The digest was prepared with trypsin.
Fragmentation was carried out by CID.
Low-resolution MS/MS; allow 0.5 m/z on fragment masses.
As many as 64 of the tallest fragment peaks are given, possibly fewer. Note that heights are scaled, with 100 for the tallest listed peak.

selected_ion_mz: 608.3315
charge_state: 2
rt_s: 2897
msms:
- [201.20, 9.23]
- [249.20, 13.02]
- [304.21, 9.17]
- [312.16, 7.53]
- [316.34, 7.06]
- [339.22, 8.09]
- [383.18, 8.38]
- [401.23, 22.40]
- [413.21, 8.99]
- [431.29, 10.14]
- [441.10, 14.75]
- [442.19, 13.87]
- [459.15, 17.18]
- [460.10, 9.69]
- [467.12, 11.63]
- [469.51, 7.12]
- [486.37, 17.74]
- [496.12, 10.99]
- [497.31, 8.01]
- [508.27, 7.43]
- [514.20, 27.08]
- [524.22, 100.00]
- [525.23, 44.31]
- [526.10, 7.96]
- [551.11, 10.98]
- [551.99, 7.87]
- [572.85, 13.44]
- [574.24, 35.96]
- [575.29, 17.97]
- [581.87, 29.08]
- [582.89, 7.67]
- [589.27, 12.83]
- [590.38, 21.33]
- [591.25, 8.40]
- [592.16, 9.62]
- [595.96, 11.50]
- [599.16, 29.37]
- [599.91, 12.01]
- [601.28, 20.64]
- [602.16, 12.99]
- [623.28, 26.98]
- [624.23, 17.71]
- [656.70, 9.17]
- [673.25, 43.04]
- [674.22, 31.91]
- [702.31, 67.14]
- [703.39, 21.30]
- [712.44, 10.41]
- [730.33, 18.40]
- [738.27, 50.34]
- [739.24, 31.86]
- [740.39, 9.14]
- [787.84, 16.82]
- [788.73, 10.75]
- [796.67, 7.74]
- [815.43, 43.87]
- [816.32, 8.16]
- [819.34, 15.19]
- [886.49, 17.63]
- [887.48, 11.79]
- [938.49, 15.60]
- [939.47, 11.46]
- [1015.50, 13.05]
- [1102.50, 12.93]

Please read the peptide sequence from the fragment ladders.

With m/z 608.3315 and charge 2+, the precursor has a neutral mass of 1214.648 Da.

Reading the y ions from the C-terminus, with water plus a proton (19.018) as the start:
y(n) 339.22: +320.20 = a gap consistent with C(+57.02) + C(+57.02)
y(n) 486.37: +147.15 = F
y(n) 601.28: +114.91 = D
y(n) 702.31: +101.03 = T
y(n) 815.43: +113.12 = L/I
y(n) 886.49: +71.06 = A
y(n) 1015.50: +129.01 = E
y(n) 1102.50: +87.00 = S
Last y ion to MH+: 113.16 = L/I

Reading from the N-terminal end, the b series starts at a proton (1.007):
b2 201.20: +200.19 = possibly A + E, or L/I + S, or T + V
b4 401.23: +200.03 = possibly A + E, or L/I + S, or T + V
b5 514.20: +112.97 = L/I
b7 730.33: +216.13 = possibly D + T, or E + S

The steps fix LSEALTDF<gap 320.20>, where a mass stands for residues that they leave open. L is written for L/I.

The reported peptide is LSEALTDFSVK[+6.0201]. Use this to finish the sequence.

SVK[+6.0201] accounts for the 320.20 gap (calc. 320.216).
Peptide mass: 1214.649 Da (calculated).

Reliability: firm
Annotated peaks: b2 = 201.20 | b3-H2O = 312.16 | y3 = 339.22 | b4-H2O = 383.18 | b4 = 401.23 | y4 = 486.37 | y9 2+ = 508.27 | b5 = 514.20 | parent-H2O 2+ = 599.16 | y5 = 601.28 | y6 = 702.31 | y6 isotope = 703.39 | b7 = 730.33 | y7 = 815.43 | y7 isotope = 816.32 | y8 = 886.49 | y8 isotope = 887.48 | y9 = 1015.50 | y10 = 1102.50